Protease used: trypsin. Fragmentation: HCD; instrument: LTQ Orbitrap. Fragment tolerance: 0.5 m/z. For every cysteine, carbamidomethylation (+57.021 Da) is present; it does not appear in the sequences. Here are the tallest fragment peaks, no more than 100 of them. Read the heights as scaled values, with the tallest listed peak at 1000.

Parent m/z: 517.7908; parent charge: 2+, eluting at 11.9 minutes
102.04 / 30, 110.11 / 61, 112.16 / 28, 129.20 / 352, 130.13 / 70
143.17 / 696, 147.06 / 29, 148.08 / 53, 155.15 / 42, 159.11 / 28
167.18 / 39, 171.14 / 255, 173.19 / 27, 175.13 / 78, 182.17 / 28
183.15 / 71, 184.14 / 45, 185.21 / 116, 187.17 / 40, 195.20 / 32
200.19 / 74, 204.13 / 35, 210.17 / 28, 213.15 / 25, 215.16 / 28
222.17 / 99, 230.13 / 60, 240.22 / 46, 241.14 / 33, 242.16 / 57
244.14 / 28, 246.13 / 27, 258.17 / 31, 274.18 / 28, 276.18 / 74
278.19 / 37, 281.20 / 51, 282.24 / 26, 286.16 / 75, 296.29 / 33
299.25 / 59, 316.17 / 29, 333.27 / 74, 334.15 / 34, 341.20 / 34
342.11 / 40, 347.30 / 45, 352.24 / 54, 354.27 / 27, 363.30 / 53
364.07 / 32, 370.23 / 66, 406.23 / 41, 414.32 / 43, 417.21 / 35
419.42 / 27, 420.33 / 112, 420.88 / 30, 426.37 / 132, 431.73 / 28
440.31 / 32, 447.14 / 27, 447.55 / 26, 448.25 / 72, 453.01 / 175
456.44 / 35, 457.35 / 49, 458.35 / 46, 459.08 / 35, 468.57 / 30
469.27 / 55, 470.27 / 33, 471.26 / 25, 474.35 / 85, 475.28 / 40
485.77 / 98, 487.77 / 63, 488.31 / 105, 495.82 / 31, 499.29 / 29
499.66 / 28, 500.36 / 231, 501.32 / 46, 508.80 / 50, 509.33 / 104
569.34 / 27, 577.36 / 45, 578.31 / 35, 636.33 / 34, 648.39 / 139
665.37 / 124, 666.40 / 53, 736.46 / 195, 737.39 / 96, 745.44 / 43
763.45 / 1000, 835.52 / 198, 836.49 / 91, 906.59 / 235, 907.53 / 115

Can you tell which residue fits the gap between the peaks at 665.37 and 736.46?
The step is 71.09; alanine (A) has residue mass 71.04 and matches it.

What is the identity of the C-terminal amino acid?
Arginine, written R.

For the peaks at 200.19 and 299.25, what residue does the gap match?
Observed 99.06, residue mass 99.07, matched to valine (V).

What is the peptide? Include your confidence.
KAVASFQQR (prob. 99%)

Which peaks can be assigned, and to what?
175.13: y1
182.17: b2-H2O
183.15: b2-NH3
200.19: b2
286.16: y2-NH3
299.25: b3
370.23: b4
440.31: b5-NH3
457.35: b5
648.39: y5-NH3
665.37: y5
666.40: y5 13C
736.46: y6
737.39: y6 13C
835.52: y7
836.49: y7 13C
906.59: y8
907.53: y8 13C

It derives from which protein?
ATP-dependent RNA helicase DDX54 (Ddx54, Q8K4L0), residues 600 to 608.

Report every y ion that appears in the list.
y1, y5, y6, y7 and y8.

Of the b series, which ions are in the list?
b2, b3, b4 and b5.

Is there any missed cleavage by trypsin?
1 left uncut: after K1.